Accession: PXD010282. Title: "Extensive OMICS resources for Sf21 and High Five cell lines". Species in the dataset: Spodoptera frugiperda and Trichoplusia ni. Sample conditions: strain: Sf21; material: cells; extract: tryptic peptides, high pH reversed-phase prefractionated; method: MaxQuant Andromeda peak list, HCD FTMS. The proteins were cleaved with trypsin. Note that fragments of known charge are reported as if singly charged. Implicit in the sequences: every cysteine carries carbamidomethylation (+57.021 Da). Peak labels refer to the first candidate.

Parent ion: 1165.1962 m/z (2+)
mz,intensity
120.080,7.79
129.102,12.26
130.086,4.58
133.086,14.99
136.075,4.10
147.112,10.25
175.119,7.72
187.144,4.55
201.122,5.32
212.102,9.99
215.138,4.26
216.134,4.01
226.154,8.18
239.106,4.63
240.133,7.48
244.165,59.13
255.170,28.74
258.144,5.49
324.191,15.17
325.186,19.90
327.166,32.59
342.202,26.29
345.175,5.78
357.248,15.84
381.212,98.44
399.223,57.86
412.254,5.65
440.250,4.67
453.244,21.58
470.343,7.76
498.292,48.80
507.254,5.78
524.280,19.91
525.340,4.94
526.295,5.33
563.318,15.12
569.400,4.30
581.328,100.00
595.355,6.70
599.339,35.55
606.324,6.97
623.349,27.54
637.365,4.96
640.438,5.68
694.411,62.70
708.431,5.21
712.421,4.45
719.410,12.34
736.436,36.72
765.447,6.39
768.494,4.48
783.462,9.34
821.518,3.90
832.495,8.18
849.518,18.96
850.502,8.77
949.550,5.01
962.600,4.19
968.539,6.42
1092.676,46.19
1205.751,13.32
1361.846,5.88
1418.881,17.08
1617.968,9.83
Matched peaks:
- y1 +K, 147.112
- y2 +P, 244.165
- y3 +L, 357.248
- y5 +VL, 569.400
- y6 +A, 640.438
- y7 +Q, 768.494
- y10 +PNI, 1092.676
- y11 +L, 1205.751
- y13 +GV, 1361.846
- y14 +G, 1418.881
- y16 +AQ, 1617.968
- b2 +[+27.9949]-LL, 255.170
- b3 +S, 342.202
- b4 +G, 399.223
- b5 +V, 498.292
- b6 +T, 599.339
- b7 +I, 712.421
- b8 +A, 783.462
- b10 +QG, 968.539
- y1-H2O, 129.102
- y1-NH3, 130.086
- y2-H2O, 226.154
- b3-H2O, 324.191
- b4-H2O, 381.212
- b6-H2O, 581.328
- b7-H2O, 694.411
- b8-H2O, 765.447
- TI-CO internal, 187.144
- LS internal, 201.122
- PN internal, 212.102
- TI internal, 215.138
- LSG-H2O internal, 240.133
- LSG internal, 258.144
- LPN internal, 325.186
- SGVT internal, 345.175
- IQAV internal, 412.254
- PNIQ internal, 453.244
- PNIQA internal, 524.280
- PNIQAV internal, 623.349
Likeliest peptide: [+27.9949]-LLSGVTIAQGGVLPNIQAVLLPK, probability 0.90
Mods: formylation on the N-terminus | Formula: C107H185N27O30 | Calculated monoisotopic mass: 2328.3781 Da | Matched intensity: 78% | Bonds covered: 17 of 22 | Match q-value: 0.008 | Protein match: Histone H2A (LOC118278899, A0A9R0DI73) | Position in protein: 96-118 | Organism: Spodoptera frugiperda | Order not fixed by the main ion series: L1-L2, G11-V12, P14-I16, V19-L20